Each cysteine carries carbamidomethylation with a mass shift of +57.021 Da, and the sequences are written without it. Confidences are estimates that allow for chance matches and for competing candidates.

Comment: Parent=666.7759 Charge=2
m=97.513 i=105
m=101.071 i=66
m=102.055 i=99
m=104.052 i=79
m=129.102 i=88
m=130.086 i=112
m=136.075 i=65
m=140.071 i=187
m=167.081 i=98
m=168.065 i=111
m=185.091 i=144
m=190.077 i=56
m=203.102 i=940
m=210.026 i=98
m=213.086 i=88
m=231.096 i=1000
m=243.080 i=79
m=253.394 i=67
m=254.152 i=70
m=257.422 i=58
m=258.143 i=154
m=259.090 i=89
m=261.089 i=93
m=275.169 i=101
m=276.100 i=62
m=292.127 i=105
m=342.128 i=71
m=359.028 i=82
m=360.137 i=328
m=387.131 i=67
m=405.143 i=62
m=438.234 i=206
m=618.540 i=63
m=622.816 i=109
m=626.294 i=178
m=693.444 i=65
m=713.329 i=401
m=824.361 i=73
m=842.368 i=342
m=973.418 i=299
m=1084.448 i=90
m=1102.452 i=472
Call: TEEMESGMYQK 0.99
Modified residues: none | Elemental formula: C54H85N13O22S2 | Error: -0.1 ppm | Share of listed intensity explained: 76% | Observed mass: 1331.537 Da
Marked peaks:
  101.071 Imm-Q
  102.055 Imm-E
  104.052 Imm-M
  129.102 y1-H2O
  130.086 y1-NH3
  136.075 Imm-Y
  203.102 a2
  213.086 b2-H2O
  231.096 b2
  243.080 int. EM-H2O
  258.143 y2-NH3
  259.090 int. EE
  261.089 int. EM
  275.169 y2
  276.100 int. SGM
  292.127 int. YQ
  342.128 b3-H2O
  360.137 b3
  405.143 int. MESG
  438.234 y3
  626.294 y5
  713.329 y6
  824.361 y7-H2O
  842.368 y7
  1084.448 y9-H2O
  1102.452 y9

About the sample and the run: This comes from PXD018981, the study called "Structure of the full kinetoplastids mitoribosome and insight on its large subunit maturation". Species listed for the study: Leishmania tarentolae and Trypanosoma cruzi cruzi. The proteins were cleaved with trypsin. Measurements were performed with Q Exactive as the instrument.